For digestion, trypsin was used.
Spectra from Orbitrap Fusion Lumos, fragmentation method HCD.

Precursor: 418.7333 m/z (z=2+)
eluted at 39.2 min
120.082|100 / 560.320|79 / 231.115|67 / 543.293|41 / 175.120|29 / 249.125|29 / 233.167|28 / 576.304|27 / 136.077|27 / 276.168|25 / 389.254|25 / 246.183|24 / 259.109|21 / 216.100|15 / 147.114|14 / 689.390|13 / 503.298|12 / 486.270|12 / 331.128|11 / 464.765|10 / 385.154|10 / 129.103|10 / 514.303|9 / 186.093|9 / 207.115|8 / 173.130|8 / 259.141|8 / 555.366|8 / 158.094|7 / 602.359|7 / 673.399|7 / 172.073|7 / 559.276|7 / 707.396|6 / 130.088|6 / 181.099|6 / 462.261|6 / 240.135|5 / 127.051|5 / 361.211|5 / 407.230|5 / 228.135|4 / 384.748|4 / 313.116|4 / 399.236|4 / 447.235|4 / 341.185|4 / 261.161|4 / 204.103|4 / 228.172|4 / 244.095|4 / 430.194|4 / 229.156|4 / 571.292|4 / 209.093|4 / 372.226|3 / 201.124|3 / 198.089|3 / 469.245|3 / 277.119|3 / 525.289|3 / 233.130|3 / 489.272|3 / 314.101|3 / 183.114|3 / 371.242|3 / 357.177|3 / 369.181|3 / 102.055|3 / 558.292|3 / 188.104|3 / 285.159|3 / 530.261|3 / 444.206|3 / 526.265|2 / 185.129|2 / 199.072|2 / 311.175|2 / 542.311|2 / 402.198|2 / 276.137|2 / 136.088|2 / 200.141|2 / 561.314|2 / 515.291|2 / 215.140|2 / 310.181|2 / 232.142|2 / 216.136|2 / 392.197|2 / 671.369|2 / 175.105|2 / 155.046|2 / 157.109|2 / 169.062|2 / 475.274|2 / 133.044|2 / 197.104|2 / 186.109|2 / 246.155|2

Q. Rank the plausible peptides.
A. FLNTDVK (99%)

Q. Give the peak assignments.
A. 147.114 y1 | 246.183 y2 | 361.211 y3 | 462.261 y4 | 576.304 y5 | 689.390 y6 | 261.161 b2 | 129.103 y1-H2O | 130.088 y1-NH3 | 228.172 y2-H2O | 229.156 y2-NH3 | 558.292 y5-H2O | 559.276 y5-NH3 | 233.167 a2 | 313.116 internal-NTD-H2O | 331.128 internal-NTD | 430.194 internal-NTDV | 120.082 immonium F

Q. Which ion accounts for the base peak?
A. The ion at m/z 120.082 is immonium F, corresponding to the immonium ion of phenylalanine.

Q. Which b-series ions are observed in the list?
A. b2.